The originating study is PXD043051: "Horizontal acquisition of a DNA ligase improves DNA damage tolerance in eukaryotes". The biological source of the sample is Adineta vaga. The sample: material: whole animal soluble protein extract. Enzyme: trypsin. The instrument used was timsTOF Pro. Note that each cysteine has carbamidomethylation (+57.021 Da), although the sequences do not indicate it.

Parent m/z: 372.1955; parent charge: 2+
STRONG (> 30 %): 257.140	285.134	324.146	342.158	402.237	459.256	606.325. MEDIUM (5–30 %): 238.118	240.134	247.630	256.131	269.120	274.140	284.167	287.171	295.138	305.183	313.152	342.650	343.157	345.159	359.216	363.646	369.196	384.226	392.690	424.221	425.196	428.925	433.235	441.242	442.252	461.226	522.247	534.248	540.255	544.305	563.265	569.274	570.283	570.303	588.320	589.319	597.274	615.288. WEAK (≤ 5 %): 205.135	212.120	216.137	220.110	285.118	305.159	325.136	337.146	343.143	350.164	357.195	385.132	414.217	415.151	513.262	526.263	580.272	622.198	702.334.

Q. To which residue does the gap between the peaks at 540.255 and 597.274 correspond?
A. Gap: 57.019 | Match: glycine (G) | Residue mass: 57.021

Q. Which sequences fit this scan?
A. HFGPTGK
Posterior probability: 0.99

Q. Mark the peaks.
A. 305.183 is y3; 402.237 is y4; 459.256 is y5; 606.325 is y6; 285.134 is b2; 342.158 is b3; 220.110 is b4++; 540.255 is b5; 597.274 is b6; 287.171 is y3-H2O; 384.226 is y4-H2O; 441.242 is y5-H2O; 588.320 is y6-H2O; 324.146 is b3-H2O; 522.247 is b5-H2O; 257.140 is a2; 238.118 is int(GPT-H2O); 256.131 is int(GPT); 313.152 is int(GPTG)

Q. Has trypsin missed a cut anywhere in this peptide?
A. None present.

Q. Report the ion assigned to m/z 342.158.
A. The ion b3 gives the peak at m/z 342.158; it corresponds to the first 3 residues (HFG), charge 1+.

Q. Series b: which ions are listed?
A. b2, b3, b4, b5 and b6.

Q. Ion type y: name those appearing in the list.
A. y3, y4, y5 and y6.